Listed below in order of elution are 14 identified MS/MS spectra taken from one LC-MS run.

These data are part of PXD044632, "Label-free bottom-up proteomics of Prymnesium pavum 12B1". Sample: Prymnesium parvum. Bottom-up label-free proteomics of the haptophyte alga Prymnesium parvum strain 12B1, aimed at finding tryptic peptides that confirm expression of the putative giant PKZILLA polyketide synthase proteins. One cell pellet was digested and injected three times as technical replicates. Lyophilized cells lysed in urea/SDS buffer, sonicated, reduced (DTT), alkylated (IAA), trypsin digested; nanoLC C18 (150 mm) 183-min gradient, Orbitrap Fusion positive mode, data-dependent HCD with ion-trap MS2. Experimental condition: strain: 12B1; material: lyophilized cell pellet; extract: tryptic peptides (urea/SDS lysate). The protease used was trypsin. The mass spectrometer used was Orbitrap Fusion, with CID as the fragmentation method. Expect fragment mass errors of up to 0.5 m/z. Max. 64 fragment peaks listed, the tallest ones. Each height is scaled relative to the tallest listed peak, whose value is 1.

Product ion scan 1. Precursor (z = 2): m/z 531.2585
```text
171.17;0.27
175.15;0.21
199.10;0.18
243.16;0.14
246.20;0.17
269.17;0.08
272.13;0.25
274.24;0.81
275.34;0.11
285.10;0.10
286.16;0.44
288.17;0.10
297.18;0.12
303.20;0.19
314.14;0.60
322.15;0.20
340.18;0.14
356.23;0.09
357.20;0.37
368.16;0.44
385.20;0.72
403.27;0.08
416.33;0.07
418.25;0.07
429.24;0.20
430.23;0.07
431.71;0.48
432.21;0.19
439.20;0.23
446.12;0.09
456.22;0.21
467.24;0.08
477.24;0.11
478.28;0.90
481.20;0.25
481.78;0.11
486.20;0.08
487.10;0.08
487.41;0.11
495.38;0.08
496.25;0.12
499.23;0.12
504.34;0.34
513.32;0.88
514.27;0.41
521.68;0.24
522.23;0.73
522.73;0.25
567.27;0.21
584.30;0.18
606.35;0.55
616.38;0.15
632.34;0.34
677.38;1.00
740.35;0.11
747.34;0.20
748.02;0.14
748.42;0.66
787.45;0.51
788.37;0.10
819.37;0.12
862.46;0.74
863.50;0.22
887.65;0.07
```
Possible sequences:
#1 AGNAAAQGVM[+15.9949]R (confidence 99%)
Monoisotopic mass: 1060.5084 Da
Precursor error: -5.6 ppm
Species: Prymnesium parvum
Measured neutral mass: 1060.502 Da
Explained peaks: y1 at 175.15 | y2 at 322.15 | y4 at 478.28 | y5 at 606.35 | y6 at 677.38 | y7 at 748.42 | y8 at 819.37 | y9^2 at 467.24 | b3 at 243.16 | b4 at 314.14 | b5 at 385.20 | b6 at 456.22 | b7 at 584.30 | b9 at 740.35 | y3-18 at 403.27 | b4-17 at 297.18 | b5-17 at 368.16 | b6-17 at 439.20 | b7-17 at 567.27 | a4 at 286.16 | precursor-18^2 at 522.23

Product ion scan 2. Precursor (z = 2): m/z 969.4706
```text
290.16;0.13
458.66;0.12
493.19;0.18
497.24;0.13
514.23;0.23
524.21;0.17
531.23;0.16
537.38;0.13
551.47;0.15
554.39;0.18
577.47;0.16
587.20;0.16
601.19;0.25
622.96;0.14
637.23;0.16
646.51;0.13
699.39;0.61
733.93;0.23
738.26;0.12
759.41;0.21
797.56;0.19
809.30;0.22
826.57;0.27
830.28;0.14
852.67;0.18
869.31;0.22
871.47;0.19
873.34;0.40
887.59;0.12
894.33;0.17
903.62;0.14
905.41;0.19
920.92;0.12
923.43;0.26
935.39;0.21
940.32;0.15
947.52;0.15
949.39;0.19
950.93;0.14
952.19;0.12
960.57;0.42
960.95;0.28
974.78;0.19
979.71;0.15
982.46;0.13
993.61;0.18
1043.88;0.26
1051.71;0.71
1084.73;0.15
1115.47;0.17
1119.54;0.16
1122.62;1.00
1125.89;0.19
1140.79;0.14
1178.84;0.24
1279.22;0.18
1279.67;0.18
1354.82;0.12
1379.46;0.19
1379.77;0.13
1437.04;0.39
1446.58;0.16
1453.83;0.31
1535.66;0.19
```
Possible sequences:
#1 SGAASQGTGVAGASHPAQQGAK (confidence 90%)
Monoisotopic mass: 1936.9351 Da
Precursor error: -4.4 ppm
Species: Prymnesium parvum
Measured neutral mass: 1936.927 Da
Explained peaks: y7 at 699.39 | y9 at 923.43 | y11 at 1051.71 | y12 at 1122.62 | y15 at 1379.77 | y16 at 1437.04 | y18^2 at 826.57 | b18 at 1535.66 | y5-17 at 514.23 | y9-18 at 905.41 | b11-18 at 869.31 | y5 or a7 at 531.23 | b11 or b21-18^2 at 887.59 | precursor-18^2 at 960.57

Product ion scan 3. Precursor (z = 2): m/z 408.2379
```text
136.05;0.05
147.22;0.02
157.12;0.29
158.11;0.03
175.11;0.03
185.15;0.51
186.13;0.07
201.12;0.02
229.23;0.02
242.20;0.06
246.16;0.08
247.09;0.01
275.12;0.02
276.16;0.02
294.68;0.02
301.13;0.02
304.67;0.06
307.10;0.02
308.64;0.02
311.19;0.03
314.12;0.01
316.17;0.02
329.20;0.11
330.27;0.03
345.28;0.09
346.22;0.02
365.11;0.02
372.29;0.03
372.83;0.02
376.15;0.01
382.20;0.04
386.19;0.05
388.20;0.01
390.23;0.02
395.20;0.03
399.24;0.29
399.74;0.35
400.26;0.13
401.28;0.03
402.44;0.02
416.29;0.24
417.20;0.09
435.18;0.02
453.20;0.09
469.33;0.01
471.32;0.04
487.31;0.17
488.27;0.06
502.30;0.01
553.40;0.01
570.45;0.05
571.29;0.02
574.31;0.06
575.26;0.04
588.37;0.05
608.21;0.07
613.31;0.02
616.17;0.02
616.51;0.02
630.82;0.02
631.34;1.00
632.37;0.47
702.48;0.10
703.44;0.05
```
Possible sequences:
#1 LAGSAAVAR (confidence 99%)
Monoisotopic mass: 814.4661 Da
Precursor error: -5.9 ppm
Species: Prymnesium parvum
Measured neutral mass: 814.461 Da
Explained peaks: y1 at 175.11 | y2 at 246.16 | y3 at 345.28 | y4 at 416.29 | y5 at 487.31 | y6 at 574.31 | y7 at 631.34 | y7^2 at 316.17 | y8 at 702.48 | b2 at 185.15 | b3 at 242.20 | b4 at 329.20 | b6 at 471.32 | b7 at 570.45 | b4-18 at 311.19 | b5-18 at 382.20 | b6-18 at 453.20 | a2 or y1-18 at 157.12 | y4 iso1 at 417.20 | y5 iso1 at 488.27 | b7 iso1 at 571.29 | y7 iso1 at 632.37 | y8 iso1 at 703.44

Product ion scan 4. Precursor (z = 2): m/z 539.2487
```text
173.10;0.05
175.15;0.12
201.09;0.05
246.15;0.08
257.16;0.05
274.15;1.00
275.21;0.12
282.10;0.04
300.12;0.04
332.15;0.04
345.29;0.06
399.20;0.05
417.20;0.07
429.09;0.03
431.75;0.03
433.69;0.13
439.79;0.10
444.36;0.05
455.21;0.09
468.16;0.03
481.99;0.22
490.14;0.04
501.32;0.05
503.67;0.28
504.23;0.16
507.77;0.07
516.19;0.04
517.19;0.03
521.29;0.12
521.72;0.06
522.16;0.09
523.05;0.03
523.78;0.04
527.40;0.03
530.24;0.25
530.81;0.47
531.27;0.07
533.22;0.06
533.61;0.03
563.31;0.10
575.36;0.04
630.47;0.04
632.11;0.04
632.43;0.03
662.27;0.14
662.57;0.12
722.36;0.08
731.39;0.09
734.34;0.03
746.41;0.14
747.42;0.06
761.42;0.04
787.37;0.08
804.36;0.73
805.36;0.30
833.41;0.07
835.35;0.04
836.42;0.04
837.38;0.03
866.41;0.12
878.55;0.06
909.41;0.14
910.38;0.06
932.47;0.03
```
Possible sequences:
#1 APYNENDVR (confidence 99%)
Monoisotopic mass: 1076.4887 Da
Precursor error: -5.4 ppm
Species: Prymnesium parvum
Measured neutral mass: 1076.483 Da
Explained peaks: y1 at 175.15 | y2 at 274.15 | y5 at 632.43 | y6 at 746.41 | y7 at 909.41 | y7^2 at 455.21 | y8^2 at 503.67 | b3 at 332.15 | b5 at 575.36 | b7 at 804.36 | y2-17 at 257.16 | b7-17 at 787.37 | precursor-18^2 at 530.24 | y6 iso1 at 747.42 | b7 iso1 at 805.36 | y7 iso1 at 910.38

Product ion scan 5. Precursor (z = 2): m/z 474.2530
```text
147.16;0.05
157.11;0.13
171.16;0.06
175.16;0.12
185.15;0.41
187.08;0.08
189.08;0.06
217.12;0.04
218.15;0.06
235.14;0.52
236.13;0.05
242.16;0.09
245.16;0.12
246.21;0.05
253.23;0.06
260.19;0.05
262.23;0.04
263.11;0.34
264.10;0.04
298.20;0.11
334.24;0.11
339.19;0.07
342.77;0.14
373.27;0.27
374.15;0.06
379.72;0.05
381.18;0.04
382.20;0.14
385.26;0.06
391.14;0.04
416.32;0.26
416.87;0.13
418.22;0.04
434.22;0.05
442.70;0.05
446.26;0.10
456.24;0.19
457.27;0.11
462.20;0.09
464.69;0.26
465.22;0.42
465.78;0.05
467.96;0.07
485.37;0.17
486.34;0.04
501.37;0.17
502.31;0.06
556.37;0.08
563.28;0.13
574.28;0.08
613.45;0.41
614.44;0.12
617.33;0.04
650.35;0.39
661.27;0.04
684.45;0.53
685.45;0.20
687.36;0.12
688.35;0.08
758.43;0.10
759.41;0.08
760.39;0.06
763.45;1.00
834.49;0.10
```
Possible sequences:
#1 LALSSEEAK (confidence 99%)
Monoisotopic mass: 946.4971 Da
Precursor error: -6.0 ppm
Species: Prymnesium parvum
Measured neutral mass: 946.491 Da
Explained peaks: y1 at 147.16 | y2 at 218.15 | y5 at 563.28 | y6 at 650.35 | y7 at 763.45 | y7^2 at 382.20 | y8 at 834.49 | b2 at 185.15 | b3 at 298.20 | b4 at 385.26 | a2 at 157.11 | precursor-18^2 at 465.22

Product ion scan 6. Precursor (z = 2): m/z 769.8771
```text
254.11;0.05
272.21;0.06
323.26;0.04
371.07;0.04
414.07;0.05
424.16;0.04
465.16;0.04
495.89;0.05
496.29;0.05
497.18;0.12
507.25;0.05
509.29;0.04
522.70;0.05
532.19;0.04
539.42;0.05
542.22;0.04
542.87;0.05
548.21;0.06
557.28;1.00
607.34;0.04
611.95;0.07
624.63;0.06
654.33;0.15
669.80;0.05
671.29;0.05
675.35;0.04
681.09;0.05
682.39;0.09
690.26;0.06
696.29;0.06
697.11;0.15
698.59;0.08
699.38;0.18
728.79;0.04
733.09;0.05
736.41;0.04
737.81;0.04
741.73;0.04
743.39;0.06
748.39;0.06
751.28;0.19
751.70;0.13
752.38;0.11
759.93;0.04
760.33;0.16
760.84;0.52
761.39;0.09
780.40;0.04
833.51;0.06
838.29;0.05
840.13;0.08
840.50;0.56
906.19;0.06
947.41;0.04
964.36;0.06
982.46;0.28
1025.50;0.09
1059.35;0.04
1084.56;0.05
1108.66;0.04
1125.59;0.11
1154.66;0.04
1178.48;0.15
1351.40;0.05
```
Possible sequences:
#1 QAENAGQPSVPSTPR (confidence 90%)
Monoisotopic mass: 1537.7485 Da
Precursor error: -5.7 ppm
Species: Prymnesium parvum
Measured neutral mass: 1537.740 Da
Explained peaks: y2 at 272.21 | y5 at 557.28 | y7 at 743.39 | y8 at 840.50 | y10 at 1025.50 | b7 at 699.38 | b10 at 982.46 | y2-18 at 254.11 | y14-18^2 at 697.11 | b5-18 at 496.29 | b5-17 at 497.18 | b7-17 at 682.39 | b10-18 at 964.36 | a7 at 671.29 | precursor-18^2 at 760.84

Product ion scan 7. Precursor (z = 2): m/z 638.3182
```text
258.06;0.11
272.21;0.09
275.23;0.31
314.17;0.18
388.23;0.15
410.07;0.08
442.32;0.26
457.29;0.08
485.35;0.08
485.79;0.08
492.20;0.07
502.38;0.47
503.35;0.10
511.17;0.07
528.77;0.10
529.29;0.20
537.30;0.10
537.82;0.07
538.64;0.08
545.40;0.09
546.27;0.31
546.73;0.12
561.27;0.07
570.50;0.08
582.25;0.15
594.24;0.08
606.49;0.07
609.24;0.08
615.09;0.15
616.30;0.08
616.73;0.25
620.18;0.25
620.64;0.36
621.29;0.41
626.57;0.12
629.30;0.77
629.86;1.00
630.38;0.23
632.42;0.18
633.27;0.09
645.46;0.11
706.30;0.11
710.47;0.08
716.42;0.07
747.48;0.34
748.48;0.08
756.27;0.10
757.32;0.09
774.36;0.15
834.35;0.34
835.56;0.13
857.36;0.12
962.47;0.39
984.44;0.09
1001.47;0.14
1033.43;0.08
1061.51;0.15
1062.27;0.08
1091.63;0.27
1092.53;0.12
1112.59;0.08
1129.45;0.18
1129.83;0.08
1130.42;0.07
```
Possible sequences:
#1 ALEQSNMNLQK (confidence 99%)
Monoisotopic mass: 1274.6289 Da
Precursor error: -5.5 ppm
Species: Prymnesium parvum
Measured neutral mass: 1274.622 Da
Explained peaks: y2 at 275.23 | y3 at 388.23 | y4 at 502.38 | y6 at 747.48 | y7 at 834.35 | y8 at 962.47 | y9 at 1091.63 | y9^2 at 546.27 | b3 at 314.17 | b4 at 442.32 | b5 at 529.29 | b7 at 774.36 | b9 at 1001.47 | b10 at 1129.45 | y4-17 at 485.35 | b5-18 at 511.17 | b7-18 at 756.27 | b9-17 at 984.44 | b10-17 at 1112.59 | precursor-18^2 at 629.30 | y4 iso1 at 503.35 | y6 iso1 at 748.48 | y9 iso1 at 1092.53

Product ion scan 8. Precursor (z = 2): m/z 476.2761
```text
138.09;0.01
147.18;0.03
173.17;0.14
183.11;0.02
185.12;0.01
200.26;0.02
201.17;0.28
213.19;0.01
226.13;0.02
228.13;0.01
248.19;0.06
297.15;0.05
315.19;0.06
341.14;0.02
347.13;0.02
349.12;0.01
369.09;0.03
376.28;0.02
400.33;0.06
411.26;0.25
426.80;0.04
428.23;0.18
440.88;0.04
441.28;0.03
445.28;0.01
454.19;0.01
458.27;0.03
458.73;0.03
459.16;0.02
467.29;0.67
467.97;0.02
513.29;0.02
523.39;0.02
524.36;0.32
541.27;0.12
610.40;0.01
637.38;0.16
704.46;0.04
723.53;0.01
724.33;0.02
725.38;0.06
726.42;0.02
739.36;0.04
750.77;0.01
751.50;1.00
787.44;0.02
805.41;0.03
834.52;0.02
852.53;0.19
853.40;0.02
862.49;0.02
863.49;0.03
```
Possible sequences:
#1 VTNLIYTK (confidence 99%)
Monoisotopic mass: 950.5437 Da
Precursor error: -6.3 ppm
Species: Prymnesium parvum
Measured neutral mass: 950.538 Da
Explained peaks: y1 at 147.18 | y2 at 248.19 | y3 at 411.26 | y4 at 524.36 | y5 at 637.38 | y6 at 751.50 | y6^2 at 376.28 | y7 at 852.53 | y7^2 at 426.80 | b2 at 201.17 | b3 at 315.19 | b4 at 428.23 | b5 at 541.27 | b6 at 704.46 | b7 at 805.41 | b2-18 at 183.11 | b3-18 at 297.15 | a2 at 173.17 | a4 at 400.33 | precursor-18^2 at 467.29 | y7 iso1 at 853.40

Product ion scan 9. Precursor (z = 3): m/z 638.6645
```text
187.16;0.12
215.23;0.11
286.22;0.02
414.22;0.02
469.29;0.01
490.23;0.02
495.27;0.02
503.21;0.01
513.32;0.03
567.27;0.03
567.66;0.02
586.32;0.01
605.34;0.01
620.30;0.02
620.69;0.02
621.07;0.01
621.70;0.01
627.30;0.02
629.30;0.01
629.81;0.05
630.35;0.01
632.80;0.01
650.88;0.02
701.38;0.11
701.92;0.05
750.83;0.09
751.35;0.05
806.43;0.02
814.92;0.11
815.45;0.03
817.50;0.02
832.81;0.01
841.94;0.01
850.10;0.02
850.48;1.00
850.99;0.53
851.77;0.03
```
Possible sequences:
#1 TIAQVTADSIDESNPPKK (confidence 90%)
Monoisotopic mass: 1912.9742 Da
Precursor error: -1.3 ppm
Species: Prymnesium parvum
Measured neutral mass: 1912.972 Da
Explained peaks: y12^2 at 650.88 | y13^2 at 701.38 | y14^2 at 750.83 | y15^2 at 814.92 | y16^2 at 850.48 | y16^3 at 567.66 | b2 at 215.23 | b3 at 286.22 | b5 at 513.32 | a2 at 187.16

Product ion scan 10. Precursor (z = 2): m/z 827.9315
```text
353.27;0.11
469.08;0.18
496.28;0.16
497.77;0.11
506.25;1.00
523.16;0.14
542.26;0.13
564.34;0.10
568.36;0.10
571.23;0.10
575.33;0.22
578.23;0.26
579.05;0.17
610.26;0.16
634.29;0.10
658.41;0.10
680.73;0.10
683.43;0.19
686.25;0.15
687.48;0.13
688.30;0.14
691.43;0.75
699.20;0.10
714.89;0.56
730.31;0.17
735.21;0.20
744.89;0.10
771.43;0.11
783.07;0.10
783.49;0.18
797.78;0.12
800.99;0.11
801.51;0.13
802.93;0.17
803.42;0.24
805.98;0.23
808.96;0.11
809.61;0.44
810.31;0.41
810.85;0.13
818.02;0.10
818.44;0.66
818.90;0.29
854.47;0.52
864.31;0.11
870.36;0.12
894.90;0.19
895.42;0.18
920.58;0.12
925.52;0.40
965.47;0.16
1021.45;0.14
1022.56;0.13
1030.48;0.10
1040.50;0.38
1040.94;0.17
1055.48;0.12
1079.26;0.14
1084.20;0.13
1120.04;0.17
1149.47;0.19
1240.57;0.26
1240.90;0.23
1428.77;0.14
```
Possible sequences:
#1 IIGMSIDAYGKPAYR (confidence 99%)
Monoisotopic mass: 1653.8549 Da
Precursor error: -3.9 ppm
Species: Prymnesium parvum
Measured neutral mass: 1653.848 Da
Explained peaks: y4 at 506.25 | y5 at 634.29 | y6 at 691.43 | y7 at 854.47 | y8 at 925.52 | y9 at 1040.50 | y11 at 1240.57 | y13 at 1428.77 | y13^2 at 714.89 | y14^2 at 771.43 | b7 at 730.31 | b8 at 801.51 | b10 at 1021.45 | b11 at 1149.47 | precursor-18^2 at 818.44

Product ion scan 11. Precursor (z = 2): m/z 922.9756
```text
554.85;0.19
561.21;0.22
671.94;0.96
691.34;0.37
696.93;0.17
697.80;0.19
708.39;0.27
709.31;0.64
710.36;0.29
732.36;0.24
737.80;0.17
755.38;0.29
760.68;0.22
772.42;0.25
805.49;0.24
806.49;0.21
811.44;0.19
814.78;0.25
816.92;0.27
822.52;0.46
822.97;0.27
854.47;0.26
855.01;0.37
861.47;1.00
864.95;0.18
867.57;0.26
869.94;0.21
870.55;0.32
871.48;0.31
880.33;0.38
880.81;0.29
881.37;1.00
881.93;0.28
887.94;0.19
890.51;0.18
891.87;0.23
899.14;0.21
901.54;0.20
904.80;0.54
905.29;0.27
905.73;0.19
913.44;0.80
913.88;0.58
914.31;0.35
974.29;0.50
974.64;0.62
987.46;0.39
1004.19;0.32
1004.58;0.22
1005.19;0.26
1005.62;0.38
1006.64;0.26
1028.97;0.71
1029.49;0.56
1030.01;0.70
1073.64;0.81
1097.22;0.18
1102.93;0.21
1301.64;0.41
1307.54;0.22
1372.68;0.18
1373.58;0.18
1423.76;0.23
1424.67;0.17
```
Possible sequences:
#1 LVNGC[+57.0215]DIVINETGTAIR (confidence 90%)
Monoisotopic mass: 1843.9462 Da
Precursor error: -5.2 ppm
Species: Prymnesium parvum
Measured neutral mass: 1843.937 Da
Explained peaks: y8 at 861.47 | y9 at 974.64 | y10 at 1073.64 | y12 at 1301.64 | y15^2 at 816.92 | b7 at 772.42 | b7-17 at 755.38 | b8-17 at 854.47 | precursor-18^2 at 913.88

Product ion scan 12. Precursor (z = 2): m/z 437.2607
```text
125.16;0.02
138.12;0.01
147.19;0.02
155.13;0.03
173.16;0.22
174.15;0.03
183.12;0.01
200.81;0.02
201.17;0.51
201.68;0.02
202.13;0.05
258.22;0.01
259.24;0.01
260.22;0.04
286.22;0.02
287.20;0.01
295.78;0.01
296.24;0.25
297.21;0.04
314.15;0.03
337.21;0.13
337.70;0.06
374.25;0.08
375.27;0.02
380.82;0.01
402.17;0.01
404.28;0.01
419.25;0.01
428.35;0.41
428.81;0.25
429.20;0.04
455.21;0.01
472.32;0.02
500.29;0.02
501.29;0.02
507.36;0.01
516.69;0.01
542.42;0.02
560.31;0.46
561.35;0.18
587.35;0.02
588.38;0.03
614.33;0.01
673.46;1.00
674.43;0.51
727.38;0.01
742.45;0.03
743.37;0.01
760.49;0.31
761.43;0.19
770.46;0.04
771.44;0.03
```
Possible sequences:
#1 LSLWNLK (confidence 99%)
Monoisotopic mass: 872.5120 Da
Precursor error: -5.9 ppm
Species: Prymnesium parvum
Measured neutral mass: 872.507 Da
Explained peaks: y1 at 147.19 | y2 at 260.22 | y3 at 374.25 | y4 at 560.31 | y5 at 673.46 | y5^2 at 337.21 | y6 at 760.49 | b2 at 201.17 | b3 at 314.15 | b4 at 500.29 | y6-18 at 742.45 | b3-18 at 296.24 | a2 at 173.16 | precursor-18^2 at 428.35 | y3 iso1 at 375.27 | y4 iso1 at 561.35 | y5 iso1 at 674.43 | y6-18 iso1 at 743.37 | y6 iso1 at 761.43

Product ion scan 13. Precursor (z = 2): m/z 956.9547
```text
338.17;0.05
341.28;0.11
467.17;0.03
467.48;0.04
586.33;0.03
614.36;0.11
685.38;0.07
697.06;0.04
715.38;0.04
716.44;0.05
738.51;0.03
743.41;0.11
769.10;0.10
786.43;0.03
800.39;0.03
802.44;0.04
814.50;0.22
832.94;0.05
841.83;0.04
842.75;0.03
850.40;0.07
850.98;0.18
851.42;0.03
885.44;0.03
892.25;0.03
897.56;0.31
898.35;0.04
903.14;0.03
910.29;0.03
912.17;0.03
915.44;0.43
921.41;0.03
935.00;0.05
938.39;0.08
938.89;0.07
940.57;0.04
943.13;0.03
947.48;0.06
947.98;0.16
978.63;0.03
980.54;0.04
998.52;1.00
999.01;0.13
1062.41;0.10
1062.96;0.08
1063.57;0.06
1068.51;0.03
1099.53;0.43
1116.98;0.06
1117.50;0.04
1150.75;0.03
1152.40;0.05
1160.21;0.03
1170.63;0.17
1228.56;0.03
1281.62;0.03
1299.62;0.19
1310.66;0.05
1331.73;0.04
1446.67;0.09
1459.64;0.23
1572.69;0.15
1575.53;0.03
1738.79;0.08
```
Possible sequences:
#1 VIQIC[+57.0215]EATPTDAFEYR (confidence 99%)
Monoisotopic mass: 1911.9037 Da
Precursor error: -4.6 ppm
Species: Prymnesium parvum
Measured neutral mass: 1911.895 Da
Explained peaks: y2 at 338.17 | y3 at 467.17 | y5 at 685.38 | y6 at 800.39 | y8 at 998.52 | y9 at 1099.53 | y10 at 1170.63 | y12 at 1459.64 | y13 at 1572.69 | y14^2 at 850.98 | b3 at 341.28 | b6 at 743.41 | b7 at 814.50 | b8 at 915.44 | b11 at 1228.56 | b13 at 1446.67 | b15 at 1738.79 | y8-18 at 980.54 | b8-18 at 897.56 | a5 at 586.33 | a6 at 715.38 | a7 at 786.43 | y4 or b5 at 614.36 | y11 or b12 at 1299.62 | precursor-18^2 at 947.98

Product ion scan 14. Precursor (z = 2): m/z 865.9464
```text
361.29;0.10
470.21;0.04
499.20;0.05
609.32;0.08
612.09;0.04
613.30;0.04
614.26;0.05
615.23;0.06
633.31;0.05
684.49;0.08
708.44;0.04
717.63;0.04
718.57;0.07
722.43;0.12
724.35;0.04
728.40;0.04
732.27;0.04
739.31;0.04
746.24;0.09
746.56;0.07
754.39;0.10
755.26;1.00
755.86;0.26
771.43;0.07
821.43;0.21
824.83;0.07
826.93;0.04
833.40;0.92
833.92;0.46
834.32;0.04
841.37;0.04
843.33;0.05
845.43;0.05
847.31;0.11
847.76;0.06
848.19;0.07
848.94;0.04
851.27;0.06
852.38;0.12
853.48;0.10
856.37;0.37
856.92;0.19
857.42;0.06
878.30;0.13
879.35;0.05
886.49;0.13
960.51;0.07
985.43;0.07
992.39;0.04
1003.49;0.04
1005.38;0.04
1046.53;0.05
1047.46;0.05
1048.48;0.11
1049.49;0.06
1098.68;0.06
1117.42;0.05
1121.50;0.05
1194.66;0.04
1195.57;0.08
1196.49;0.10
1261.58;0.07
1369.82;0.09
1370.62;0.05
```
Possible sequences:
#1 LPC[+57.0215]VYLVDSGGANLPR (confidence 90%)
Monoisotopic mass: 1729.8821 Da
Precursor error: -2.2 ppm
Species: Prymnesium parvum
Measured neutral mass: 1729.878 Da
Explained peaks: y4 at 499.20 | y7 at 684.49 | y8 at 771.43 | y9 at 886.49 | y10 at 985.43 | y11 at 1098.68 | y12 at 1261.58 | b4 at 470.21 | b5 at 633.31 | b6 at 746.24 | b7 at 845.43 | b8 at 960.51 | y6-18 at 609.32 | y8-17 at 754.39 | b5-18 at 615.23 | b6-18 at 728.40 | precursor-18^2 at 856.92